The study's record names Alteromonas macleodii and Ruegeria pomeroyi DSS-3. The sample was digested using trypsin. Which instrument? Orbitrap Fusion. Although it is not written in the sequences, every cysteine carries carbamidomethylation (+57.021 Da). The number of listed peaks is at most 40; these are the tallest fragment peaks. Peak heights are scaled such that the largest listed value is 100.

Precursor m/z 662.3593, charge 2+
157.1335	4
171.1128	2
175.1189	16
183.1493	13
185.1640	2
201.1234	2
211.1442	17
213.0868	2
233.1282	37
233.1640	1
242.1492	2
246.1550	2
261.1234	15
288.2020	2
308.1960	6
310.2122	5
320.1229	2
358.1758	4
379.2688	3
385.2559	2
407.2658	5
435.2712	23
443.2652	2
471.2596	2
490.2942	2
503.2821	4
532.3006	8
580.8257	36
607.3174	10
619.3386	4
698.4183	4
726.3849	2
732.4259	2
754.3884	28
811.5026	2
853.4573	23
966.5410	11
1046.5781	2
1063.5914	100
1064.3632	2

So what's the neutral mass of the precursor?
Using (m/z − 1.00728) × 2, the mass is 1322.704 Da.

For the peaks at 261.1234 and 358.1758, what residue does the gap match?
The residue mass of proline (P) is 97.0528, which matches the gap of 97.0524.

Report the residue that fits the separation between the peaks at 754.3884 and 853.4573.
The interval measures 99.0689 and matches valine (V), residue mass 99.0684.

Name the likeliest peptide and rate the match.
YPPLVFGDFLR
Conf.: 99%

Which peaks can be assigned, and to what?
1063.59,y(9)
233.13,a(2)
580.83,y(10)++
754.39,y(6)
853.46,y(7)
435.27,y(3)
211.14,int PL
175.12,y(1)
261.12,b(2)
183.15,int PL-CO
966.54,y(8)
607.32,y(5)
532.30,y(9)++
308.20,int PPL
310.21,int PLV
407.27,int PPLV
358.18,b(3)
320.12,int FGD
471.26,b(4)
443.27,a(4)
288.20,y(2)

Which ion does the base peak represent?
m/z 1063.5914 corresponds to y(9), i.e. the last 9 residues (PLVFGDFLR), charge 1+.

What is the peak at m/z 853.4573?
The annotation at m/z 853.4573 is y(7), which stands for the last 7 residues (VFGDFLR), charge 1+.